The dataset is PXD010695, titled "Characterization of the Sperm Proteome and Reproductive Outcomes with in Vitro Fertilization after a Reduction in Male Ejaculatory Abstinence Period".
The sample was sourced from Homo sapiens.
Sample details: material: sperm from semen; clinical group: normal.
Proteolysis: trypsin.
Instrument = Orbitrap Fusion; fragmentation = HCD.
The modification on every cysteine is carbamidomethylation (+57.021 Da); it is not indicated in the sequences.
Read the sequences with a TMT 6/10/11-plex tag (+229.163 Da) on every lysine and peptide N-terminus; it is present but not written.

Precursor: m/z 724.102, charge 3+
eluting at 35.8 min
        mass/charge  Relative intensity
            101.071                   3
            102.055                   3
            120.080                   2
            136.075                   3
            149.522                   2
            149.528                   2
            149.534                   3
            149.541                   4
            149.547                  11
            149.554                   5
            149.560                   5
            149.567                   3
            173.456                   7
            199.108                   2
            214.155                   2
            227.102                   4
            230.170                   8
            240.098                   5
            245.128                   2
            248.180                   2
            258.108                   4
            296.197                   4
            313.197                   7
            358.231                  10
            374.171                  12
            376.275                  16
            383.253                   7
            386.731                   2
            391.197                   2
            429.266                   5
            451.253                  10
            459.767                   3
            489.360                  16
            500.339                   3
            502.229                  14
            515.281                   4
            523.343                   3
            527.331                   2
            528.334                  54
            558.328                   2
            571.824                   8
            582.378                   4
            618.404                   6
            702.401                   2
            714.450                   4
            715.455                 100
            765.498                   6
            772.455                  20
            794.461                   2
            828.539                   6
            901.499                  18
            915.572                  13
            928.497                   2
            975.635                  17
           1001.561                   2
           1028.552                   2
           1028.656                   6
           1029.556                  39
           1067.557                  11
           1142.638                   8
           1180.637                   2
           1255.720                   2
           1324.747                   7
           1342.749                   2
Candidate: AQVPFEQILSLPELK (99%)
Mods: only the fixed ones | Explained intensity: 72% | Protein: Calcium and integrin-binding protein 1 (CIB1, Q99828) | Measured neutral mass: 2169.284 Da
Identified fragments:
* 101.071 = immonium Q
* 102.055 = immonium E
* 120.080 = immonium F
* 199.108 = int PE-CO
* 227.102 = int PE
* 230.170 = intact tag
* 240.098 = int EQ-H2O
* 245.128 = int PF
* 258.108 = int EQ
* 358.231 = y4(2+)
* 374.171 = int PFE
* 376.275 = y1
* 429.266 = b2
* 489.360 = y2
* 500.339 = a3
* 502.229 = int PFEQ
* 528.334 = b3
* 618.404 = y3
* 715.455 = y4
* 772.455 = b5
* 828.539 = y5
* 901.499 = b6
* 915.572 = y6
* 1001.561 = a7
* 1028.656 = y7
* 1029.556 = b7
* 1142.638 = b8
* 1255.720 = b9
* 1324.747 = b10-H2O
* 1342.749 = b10